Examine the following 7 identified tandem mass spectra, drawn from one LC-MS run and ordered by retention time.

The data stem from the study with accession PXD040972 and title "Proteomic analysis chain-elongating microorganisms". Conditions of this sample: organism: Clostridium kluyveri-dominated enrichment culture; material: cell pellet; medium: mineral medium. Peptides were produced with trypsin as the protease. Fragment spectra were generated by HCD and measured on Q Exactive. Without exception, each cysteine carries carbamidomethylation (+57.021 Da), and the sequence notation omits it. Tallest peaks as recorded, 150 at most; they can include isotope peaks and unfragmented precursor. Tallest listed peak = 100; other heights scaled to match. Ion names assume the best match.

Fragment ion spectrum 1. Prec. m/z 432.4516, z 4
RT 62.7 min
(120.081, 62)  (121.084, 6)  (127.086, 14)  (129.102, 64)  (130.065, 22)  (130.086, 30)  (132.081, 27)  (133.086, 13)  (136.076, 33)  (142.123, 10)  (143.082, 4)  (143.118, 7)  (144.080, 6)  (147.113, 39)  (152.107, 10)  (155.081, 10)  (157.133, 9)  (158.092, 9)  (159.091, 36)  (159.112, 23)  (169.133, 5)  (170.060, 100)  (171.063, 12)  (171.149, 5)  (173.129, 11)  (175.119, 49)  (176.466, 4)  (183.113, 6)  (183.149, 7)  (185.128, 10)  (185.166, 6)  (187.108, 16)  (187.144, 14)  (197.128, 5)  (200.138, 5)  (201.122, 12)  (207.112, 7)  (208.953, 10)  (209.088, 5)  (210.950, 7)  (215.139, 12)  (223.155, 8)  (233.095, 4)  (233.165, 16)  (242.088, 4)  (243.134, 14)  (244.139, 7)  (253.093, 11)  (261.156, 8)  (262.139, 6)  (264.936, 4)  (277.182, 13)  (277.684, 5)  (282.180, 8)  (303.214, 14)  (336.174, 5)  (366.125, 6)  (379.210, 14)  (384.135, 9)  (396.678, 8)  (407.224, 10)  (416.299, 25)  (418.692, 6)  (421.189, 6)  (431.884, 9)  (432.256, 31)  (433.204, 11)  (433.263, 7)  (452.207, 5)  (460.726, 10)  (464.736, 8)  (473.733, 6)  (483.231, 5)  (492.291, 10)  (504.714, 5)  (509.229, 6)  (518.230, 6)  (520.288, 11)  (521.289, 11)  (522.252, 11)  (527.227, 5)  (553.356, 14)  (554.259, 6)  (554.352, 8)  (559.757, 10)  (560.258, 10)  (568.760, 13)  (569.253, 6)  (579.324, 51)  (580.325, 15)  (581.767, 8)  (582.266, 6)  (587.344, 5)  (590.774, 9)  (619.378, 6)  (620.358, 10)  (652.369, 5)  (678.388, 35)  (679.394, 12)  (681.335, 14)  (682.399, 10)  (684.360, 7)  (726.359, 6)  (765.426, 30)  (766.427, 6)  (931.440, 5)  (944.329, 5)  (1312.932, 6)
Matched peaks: 158.092 = y1-NH3, 159.091 = imm. W, 175.119 = y1, 200.138 = y3-NH3++, 277.182 = y4++, 277.684 = y4++ 13C, 303.214 = y2, 407.224 = y6++, 416.299 = y3, 464.736 = y7++, 522.252 = y8++, 553.356 = y4, 682.399 = y5
Call: WMDHIDDMEHLKR with an M+1 precursor
Posterior probability: 99%

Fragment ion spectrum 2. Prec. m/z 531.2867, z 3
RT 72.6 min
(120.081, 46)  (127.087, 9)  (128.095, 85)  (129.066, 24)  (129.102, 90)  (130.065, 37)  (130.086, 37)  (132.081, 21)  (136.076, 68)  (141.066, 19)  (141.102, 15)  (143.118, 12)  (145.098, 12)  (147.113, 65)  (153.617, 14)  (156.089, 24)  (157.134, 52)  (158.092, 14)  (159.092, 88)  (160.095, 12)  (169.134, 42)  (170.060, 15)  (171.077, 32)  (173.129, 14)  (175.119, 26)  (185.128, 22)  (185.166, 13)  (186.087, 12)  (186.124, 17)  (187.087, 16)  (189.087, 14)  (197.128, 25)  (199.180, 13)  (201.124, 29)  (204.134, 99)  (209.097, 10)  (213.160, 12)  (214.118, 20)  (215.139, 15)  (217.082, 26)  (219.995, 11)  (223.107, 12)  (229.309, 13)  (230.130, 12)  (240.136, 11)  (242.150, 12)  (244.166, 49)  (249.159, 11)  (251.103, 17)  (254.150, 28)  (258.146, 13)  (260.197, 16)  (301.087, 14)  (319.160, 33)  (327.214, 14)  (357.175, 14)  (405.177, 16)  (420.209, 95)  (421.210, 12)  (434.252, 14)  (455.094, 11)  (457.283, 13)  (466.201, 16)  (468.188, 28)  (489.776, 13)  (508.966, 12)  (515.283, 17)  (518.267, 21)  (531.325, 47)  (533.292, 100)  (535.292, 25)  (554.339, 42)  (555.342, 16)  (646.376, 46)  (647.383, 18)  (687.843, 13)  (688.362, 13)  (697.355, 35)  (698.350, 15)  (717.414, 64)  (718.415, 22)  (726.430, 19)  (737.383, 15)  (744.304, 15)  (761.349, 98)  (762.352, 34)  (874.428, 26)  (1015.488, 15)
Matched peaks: 129.102 = y1-H2O, 130.086 = y1-NH3, 147.113 = y1, 186.124 = y2-H2O, 204.134 = y2, 240.136 = b2-H2O, 258.146 = b2, 319.160 = y3, 357.175 = int LQD, 405.177 = b3, 420.209 = y4, 421.210 = y4 13C, 515.283 = y5-H2O, 518.267 = b4, 533.292 = y5, 646.376 = y6, 647.383 = y6 13C, 697.355 = b6-CH4SO, 717.414 = y7, 718.415 = y7 13C, 761.349 = b6, 762.352 = b6 13C, 874.428 = b7
Call: KEM(ox)LQDIAILTDGK with an M+1 precursor
Posterior probability: 99%

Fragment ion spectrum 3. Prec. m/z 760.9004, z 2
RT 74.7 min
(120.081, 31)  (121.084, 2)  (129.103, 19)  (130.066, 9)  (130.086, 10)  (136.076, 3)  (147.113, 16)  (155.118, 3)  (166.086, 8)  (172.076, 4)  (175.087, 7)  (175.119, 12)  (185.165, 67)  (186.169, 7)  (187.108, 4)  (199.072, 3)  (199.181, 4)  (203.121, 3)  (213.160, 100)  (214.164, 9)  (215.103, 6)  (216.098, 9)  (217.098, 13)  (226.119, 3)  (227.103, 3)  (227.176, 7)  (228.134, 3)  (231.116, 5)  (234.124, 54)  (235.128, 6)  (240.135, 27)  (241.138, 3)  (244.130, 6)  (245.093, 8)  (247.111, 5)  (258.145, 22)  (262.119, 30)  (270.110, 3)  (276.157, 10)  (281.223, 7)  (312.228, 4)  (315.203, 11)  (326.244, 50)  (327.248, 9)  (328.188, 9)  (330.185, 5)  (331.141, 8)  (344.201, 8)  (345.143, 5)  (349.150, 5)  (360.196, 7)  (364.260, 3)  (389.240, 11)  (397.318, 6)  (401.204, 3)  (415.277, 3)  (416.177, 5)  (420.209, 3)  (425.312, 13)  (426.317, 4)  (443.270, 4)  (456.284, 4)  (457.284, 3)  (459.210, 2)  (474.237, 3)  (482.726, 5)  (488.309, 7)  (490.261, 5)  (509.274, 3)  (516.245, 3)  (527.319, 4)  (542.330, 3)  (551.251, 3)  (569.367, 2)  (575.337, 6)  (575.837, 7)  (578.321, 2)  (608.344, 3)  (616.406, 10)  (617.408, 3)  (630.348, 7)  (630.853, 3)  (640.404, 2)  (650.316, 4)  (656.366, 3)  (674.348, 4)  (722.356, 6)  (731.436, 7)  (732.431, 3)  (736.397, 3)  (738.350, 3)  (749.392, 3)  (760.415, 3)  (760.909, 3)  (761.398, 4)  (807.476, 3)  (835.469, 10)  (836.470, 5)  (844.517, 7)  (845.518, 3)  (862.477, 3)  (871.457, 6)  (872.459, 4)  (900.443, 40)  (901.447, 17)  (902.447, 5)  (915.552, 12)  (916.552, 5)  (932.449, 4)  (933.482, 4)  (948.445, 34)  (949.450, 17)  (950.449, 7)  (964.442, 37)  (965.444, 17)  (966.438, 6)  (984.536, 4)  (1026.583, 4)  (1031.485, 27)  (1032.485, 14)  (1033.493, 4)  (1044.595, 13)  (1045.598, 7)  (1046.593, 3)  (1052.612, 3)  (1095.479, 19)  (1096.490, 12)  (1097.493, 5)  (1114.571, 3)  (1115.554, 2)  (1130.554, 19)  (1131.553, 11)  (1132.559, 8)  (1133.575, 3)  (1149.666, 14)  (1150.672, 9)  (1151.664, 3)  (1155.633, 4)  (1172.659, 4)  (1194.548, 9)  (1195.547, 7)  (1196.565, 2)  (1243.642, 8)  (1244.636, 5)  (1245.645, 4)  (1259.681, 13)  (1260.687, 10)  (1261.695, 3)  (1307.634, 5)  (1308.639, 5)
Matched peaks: 175.119 = y1, 185.165 = a2, 186.169 = a2 13C, 213.160 = b2, 214.164 = b2 13C, 326.244 = b3, 327.248 = b3 13C, 344.201 = int IVM, 397.318 = a4, 425.312 = b4, 426.317 = b4 13C, 457.284 = int IIVM, 482.726 = y8++, 490.261 = y4, 674.348 = y6-CH4SO, 738.350 = y6, 900.443 = y8-CH4SO, 901.447 = y8-CH4SO 13C, 902.447 = y8-CH4SO 13C2, 964.442 = y8, 965.444 = y8 13C, 966.438 = y8 13C2, 1031.485 = y9-CH4SO, 1032.485 = y9-CH4SO 13C, 1033.493 = y9-CH4SO 13C2, 1095.479 = y9, 1096.490 = y9 13C, 1097.493 = y9 13C2, 1130.554 = y10-CH4SO, 1131.553 = y10-CH4SO 13C, 1132.559 = y10-CH4SO 13C2, 1194.548 = y10, 1195.547 = y10 13C, 1243.642 = y11-CH4SO, 1244.636 = y11-CH4SO 13C, 1245.645 = y11-CH4SO 13C2, 1307.634 = y11, 1308.639 = y11 13C
Call: VIIVMPETM(ox)SVER with an M+1 precursor
Posterior probability: 98%

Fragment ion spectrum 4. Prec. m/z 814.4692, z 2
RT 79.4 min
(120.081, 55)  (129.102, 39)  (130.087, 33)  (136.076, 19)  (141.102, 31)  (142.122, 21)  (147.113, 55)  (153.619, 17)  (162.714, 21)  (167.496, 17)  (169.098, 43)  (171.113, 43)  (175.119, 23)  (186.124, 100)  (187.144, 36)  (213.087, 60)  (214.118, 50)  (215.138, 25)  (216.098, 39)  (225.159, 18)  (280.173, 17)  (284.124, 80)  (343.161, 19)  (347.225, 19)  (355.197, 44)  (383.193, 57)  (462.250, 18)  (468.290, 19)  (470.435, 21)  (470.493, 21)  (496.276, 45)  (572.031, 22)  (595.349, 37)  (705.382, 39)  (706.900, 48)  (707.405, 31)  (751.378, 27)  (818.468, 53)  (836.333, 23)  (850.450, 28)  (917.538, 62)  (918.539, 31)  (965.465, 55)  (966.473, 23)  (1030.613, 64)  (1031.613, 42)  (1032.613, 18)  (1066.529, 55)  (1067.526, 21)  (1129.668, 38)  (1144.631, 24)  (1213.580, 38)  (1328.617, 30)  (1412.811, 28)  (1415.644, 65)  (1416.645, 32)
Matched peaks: 129.102 = y1-H2O, 130.087 = y1-NH3, 147.113 = y1, 187.144 = a2, 215.138 = b2, 284.124 = int PDA, 347.225 = y3, 383.193 = int PDAV, 462.250 = y4, 496.276 = int PDAVL, 595.349 = int PDAVLV, 705.382 = y6, 706.900 = y13++, 707.405 = y13++ 13C, 818.468 = y7, 917.538 = y8, 918.539 = y8 13C, 1030.613 = y9, 1031.613 = y9 13C, 1032.613 = y9 13C2, 1129.668 = y10, 1412.811 = y13
Call: ITPDAVLVIKDDTVK with an M+1 precursor
Posterior probability: 99%

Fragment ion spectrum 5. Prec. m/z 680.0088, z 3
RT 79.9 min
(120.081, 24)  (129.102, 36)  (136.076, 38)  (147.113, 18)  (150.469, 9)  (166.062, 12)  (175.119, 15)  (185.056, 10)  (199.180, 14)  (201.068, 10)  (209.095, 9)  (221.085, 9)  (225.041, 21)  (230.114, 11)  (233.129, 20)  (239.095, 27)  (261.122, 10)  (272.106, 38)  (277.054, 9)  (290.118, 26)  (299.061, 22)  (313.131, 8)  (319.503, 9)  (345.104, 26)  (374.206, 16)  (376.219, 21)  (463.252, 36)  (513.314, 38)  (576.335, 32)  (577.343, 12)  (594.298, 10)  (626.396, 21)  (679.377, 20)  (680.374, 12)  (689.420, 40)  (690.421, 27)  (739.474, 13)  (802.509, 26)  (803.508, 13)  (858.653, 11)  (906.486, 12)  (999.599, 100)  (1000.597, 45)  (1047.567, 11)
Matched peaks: 129.102 = y1-H2O, 136.076 = imm. Y, 147.113 = y1, 230.114 = int TGA, 345.104 = b3, 376.219 = y4, 463.252 = y5, 576.335 = y6, 577.343 = y6 13C, 689.420 = y7, 690.421 = y7 13C, 802.509 = y8, 803.508 = y8 13C
Call: DNDLKYDENQIIISTGAK with an M+1 precursor
Posterior probability: 85%
Alternatives: something else 15%

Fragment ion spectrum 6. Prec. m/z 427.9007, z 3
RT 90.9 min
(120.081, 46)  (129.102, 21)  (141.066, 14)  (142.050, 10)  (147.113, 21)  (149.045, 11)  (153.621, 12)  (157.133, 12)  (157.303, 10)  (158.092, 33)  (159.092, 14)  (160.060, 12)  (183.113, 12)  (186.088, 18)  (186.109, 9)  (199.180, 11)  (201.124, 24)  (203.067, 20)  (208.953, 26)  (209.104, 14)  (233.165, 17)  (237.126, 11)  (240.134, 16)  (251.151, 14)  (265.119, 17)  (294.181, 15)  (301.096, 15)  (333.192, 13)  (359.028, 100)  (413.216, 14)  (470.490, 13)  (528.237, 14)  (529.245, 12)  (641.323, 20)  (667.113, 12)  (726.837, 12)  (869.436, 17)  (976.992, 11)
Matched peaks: 129.102 = y1-H2O, 147.113 = y1, 158.092 = a2, 186.088 = b2, 413.216 = y3, 528.237 = y4, 529.245 = y4 13C, 641.323 = y5, 869.436 = y7
Call: NAILDILDHEK with an M+1 precursor
Posterior probability: 99%

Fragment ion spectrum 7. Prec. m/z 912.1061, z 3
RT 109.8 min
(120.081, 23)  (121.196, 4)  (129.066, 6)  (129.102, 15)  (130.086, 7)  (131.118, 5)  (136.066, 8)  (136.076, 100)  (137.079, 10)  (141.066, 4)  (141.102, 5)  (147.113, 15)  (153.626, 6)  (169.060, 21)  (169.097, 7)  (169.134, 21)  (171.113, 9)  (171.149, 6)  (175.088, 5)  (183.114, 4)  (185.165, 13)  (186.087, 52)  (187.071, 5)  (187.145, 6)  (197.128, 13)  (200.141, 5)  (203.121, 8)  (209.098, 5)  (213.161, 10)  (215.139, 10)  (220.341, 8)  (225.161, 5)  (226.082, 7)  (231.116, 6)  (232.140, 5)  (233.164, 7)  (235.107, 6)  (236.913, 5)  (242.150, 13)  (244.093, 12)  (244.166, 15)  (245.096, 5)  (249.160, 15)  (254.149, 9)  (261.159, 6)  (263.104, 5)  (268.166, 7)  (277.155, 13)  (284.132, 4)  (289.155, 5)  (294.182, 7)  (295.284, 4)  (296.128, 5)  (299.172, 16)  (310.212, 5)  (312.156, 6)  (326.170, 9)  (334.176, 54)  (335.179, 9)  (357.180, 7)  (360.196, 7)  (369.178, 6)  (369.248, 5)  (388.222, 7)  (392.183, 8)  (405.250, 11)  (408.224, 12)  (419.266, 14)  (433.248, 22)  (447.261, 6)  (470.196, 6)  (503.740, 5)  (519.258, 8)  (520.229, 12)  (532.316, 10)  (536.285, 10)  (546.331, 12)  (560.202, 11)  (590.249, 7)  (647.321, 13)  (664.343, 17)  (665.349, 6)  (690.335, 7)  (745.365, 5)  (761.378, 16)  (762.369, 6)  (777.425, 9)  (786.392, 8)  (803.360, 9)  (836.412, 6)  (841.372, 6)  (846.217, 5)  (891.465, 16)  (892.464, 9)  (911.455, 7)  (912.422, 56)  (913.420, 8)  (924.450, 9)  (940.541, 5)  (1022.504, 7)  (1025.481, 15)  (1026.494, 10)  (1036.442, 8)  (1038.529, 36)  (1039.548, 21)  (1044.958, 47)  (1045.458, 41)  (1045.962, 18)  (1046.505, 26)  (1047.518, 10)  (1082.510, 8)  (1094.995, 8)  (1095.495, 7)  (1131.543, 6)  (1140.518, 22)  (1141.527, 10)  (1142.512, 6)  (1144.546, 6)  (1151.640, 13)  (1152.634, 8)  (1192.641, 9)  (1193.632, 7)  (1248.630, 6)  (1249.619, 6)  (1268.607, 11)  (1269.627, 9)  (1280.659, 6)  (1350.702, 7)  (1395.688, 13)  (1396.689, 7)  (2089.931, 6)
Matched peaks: 120.081 = imm. F, 136.076 = imm. Y, 137.079 = imm. Y 13C, 171.113 = b2, 186.087 = int GAG, 232.140 = y2, 242.150 = int AAV, 334.176 = b3, 335.179 = b3 13C, 360.196 = y4, 419.266 = a4, 447.261 = b4, 520.229 = y5, 546.331 = b5, 560.202 = int PSEMD, 690.335 = y7, 761.378 = y8, 1025.481 = y10, 1036.442 = y19-NH3++, 1044.958 = y19++, 1045.458 = y19++ 13C, 1045.962 = y19++ 13C2, 1140.518 = y11, 1141.527 = y11 13C, 1268.607 = y12
Call: IGYIVVPSEMDNFKDTYAAVCGAGR with an M+1 precursor
Posterior probability: 99%